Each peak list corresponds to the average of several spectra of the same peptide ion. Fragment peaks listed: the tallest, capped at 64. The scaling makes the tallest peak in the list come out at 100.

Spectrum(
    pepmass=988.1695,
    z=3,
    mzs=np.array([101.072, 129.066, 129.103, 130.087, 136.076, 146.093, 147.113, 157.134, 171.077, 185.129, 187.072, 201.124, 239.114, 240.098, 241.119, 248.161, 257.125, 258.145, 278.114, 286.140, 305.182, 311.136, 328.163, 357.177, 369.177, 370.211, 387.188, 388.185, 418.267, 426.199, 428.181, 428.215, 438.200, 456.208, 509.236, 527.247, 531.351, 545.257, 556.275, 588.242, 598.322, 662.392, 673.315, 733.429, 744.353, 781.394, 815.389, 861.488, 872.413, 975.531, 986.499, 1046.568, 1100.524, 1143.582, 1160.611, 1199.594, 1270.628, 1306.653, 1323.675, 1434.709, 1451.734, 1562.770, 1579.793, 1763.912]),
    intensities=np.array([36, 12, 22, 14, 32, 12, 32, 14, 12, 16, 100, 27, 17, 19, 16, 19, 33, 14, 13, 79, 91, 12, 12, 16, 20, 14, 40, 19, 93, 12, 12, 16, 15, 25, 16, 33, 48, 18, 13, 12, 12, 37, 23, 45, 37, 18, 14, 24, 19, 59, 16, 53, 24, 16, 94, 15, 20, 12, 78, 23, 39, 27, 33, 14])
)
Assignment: DAVTSAQAQLDVAIQQYNANQAMILGTK
Probability correct: 0.99
Lower-ranked matches: none
Modifications: none
Chemical formula: C126H208N36O44S
Theoretical neutral mass: 2961.4866 Da
Matched intensity: 88%
Backbone bonds with an ion: 24 of 27
Taxon: Escherichia coli
Fragment annotation:
101.072 → Q immonium
129.103 → y1-H2O
130.087 → y1-NH3
136.076 → Y immonium
147.113 → y1
157.134 → AI-CO internal
185.129 → AI internal
187.072 → b2
201.124 → y4-NH3++
248.161 → y2
257.125 → QQ internal
258.145 → a3
278.114 → YN internal
286.140 → b3
305.182 → y3
328.163 → QAQ internal
357.177 → QLD internal
369.177 → b4-H2O
370.211 → IQQ internal
387.188 → b4
388.185 → TSAQ internal
418.267 → y4
428.215 → AQLD internal
456.208 → b5-H2O
527.247 → b6-H2O
531.351 → y5
545.257 → b6
662.392 → y6
673.315 → b7
733.429 → y7
744.353 → b8
781.394 → y14-H2O++
861.488 → y8
872.413 → b9
975.531 → y9
1046.568 → y10
1100.524 → b11
1143.582 → y11-NH3
1160.611 → y11
1199.594 → b12
1270.628 → b13
1306.653 → y12-NH3
1323.675 → y12
1434.709 → y13-NH3
1451.734 → y13
1562.770 → y14-NH3
1579.793 → y14
1763.912 → y16

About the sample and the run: Sample source (organism): Escherichia coli. The fragments were produced by HCD.